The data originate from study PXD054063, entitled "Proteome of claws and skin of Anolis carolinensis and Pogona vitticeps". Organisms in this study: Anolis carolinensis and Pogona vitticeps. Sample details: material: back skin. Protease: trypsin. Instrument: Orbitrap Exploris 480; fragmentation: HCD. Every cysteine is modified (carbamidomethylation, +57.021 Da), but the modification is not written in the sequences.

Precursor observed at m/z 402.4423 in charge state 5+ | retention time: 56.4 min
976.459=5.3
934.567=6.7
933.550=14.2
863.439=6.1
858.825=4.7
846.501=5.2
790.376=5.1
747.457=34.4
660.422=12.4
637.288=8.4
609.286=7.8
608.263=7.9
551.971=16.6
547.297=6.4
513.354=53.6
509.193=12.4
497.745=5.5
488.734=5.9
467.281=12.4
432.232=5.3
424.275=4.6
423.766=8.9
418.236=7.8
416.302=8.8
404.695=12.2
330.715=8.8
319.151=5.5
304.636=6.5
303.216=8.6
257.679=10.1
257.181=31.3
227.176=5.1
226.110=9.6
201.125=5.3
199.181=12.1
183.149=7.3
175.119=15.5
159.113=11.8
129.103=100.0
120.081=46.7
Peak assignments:
| m/z | ion |
|---|---|
| 120.081 | Imm-F |
| 175.119 | y1 |
| 199.181 | a2 |
| 201.125 | int LS |
| 227.176 | b2 |
| 257.181 | y4 2+ |
| 303.216 | y2 |
| 330.715 | y5 2+ |
| 416.302 | y3 |
| 423.766 | y7 2+ |
| 432.232 | b7 2+ |
| 467.281 | y8 2+ |
| 509.193 | int PCNH |
| 513.354 | y4 |
| 551.971 | y14 3+ |
| 608.263 | int PCNHV |
| 660.422 | y5 |
| 747.457 | y6 |
| 933.550 | y8 |
Likeliest peptide: IIKPCNHVLSVSFPIKR, probability 0.90
Share of listed intensity explained: 57%
Measured neutral mass: 2007.175 Da
Order taken from the database: P4-H7, V8-L9